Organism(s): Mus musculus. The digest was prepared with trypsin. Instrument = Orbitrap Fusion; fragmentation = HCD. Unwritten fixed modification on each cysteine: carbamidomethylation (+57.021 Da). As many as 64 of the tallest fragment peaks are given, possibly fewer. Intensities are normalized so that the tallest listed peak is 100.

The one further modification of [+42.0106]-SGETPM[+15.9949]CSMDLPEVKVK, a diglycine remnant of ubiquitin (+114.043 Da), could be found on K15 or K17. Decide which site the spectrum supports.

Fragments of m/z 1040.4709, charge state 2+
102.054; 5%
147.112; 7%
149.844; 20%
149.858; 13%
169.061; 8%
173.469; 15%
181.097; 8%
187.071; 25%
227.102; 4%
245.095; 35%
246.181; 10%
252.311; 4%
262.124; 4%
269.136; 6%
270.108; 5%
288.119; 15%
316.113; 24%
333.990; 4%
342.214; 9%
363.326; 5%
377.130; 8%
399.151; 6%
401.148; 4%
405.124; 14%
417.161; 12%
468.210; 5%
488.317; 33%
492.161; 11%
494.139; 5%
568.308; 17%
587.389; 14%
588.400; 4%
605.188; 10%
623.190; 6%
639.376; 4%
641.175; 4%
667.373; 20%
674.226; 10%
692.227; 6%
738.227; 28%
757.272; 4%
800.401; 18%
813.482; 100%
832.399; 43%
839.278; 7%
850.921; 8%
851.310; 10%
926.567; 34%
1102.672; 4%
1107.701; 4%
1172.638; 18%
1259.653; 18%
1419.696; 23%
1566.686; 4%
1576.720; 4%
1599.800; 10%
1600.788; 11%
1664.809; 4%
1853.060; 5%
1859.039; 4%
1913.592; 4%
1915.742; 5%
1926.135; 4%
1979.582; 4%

So it is K15: [+42.0106]-SGETPM[+15.9949]CSMDLPEVK[+114.0429]VK. Take y1 at 147.112 and y2 at 246.181: this evidence fits K15 and not K17.

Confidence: very strong, 99%
Identified fragments: 813.482 y6, 832.399 y13²⁺, 245.095 internal-PM[+15.9949], 926.567 y7, 488.317 y3, 738.227 internal-PM[+15.9949]CSMD, 187.071 b2, 316.113 b3, 1419.696 y11, 667.373 internal-PEVK[+114.0429]V, 1172.638 y9, 1259.653 y10, 800.401 y13-CH4SO²⁺, 568.308 internal-PEVK[+114.0429], 288.119 a3, 587.389 y4, 405.124 internal-PM[+15.9949]C, 417.161 b4, 492.161 internal-PM[+15.9949]CS, 246.181 y2, 342.214 internal-VK[+114.0429], 169.061 b2-H2O, 147.112 y1, 399.151 b4-H2O, 494.139 internal-CSMD, 102.054 a1, 227.102 internal-PE